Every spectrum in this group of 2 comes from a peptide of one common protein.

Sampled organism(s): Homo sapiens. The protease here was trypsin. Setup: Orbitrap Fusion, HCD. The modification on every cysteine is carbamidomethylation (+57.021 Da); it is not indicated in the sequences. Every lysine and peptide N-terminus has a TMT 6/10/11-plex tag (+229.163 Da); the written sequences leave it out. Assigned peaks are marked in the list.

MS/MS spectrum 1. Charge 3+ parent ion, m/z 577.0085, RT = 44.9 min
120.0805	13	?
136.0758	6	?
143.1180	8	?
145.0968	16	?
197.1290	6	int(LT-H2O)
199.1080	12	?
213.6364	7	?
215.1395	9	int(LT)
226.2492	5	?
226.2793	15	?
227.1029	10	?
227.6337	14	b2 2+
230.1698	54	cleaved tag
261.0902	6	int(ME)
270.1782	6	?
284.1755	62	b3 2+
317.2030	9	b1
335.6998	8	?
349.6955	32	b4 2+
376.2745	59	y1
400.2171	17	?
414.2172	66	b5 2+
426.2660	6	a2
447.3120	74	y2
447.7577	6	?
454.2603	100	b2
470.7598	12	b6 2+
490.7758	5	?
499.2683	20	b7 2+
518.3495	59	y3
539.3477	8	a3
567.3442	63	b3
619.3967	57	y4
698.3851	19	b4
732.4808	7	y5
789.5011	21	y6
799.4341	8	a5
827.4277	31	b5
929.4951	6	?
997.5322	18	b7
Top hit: SHLMELGLTAAK 99%

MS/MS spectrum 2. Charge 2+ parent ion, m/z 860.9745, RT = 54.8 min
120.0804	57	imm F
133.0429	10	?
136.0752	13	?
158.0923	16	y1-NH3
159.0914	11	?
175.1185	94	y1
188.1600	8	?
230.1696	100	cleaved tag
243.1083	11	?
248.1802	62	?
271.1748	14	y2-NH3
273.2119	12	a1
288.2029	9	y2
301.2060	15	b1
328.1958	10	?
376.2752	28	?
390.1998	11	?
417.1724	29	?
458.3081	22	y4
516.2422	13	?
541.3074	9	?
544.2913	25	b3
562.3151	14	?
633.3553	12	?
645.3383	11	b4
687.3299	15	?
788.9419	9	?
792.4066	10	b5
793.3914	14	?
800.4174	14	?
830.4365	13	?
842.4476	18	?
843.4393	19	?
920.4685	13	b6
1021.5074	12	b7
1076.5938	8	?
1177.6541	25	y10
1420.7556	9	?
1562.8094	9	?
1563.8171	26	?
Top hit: AQDTFQTIEGIIR 99%

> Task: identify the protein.
Serine/threonine-protein kinase SMG1 (SMG1, Q96Q15).